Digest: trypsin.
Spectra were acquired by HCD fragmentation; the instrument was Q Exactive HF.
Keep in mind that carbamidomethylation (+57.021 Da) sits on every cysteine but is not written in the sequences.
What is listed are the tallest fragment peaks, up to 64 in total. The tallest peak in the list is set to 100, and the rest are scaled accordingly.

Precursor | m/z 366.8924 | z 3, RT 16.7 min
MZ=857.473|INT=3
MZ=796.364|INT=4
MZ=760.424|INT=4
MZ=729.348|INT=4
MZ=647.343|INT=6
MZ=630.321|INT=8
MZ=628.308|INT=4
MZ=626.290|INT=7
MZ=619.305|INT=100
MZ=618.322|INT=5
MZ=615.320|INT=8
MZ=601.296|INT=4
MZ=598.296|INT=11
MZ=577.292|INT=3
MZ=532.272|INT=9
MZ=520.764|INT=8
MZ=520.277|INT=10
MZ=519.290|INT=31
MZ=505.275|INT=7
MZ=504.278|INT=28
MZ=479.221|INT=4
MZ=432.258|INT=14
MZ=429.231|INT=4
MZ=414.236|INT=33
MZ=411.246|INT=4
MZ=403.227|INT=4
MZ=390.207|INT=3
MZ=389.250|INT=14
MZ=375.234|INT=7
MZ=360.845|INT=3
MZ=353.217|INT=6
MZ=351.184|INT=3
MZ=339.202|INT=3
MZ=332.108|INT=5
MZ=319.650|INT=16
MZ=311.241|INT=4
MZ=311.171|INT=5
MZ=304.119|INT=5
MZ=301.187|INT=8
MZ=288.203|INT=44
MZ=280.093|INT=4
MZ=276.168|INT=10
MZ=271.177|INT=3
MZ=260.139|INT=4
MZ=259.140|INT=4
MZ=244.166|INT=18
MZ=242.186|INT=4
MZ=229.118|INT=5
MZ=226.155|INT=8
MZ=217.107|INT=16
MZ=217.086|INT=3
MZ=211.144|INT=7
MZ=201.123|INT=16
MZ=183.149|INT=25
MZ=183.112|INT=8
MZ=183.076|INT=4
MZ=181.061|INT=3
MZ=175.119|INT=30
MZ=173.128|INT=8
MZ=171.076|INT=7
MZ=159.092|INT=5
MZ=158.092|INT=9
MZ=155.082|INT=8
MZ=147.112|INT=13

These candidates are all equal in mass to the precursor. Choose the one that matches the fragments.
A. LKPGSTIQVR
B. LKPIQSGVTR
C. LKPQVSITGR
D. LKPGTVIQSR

LKPIQSGVTR, labeled B. Tally of matched b and y ions: 4 for A, 9 for B, 4 for C and 5 for D.

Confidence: 0.99
Peak labels: y1 (175.119); y2 (276.168); y3 (375.234); y4 (432.258); y5 (519.290); y6 (647.343); y7 (760.424); y8 (857.473); b2 (242.186); y1-NH3 (158.092); y2-NH3 (259.140); y6-NH3 (630.321); a3 (311.241)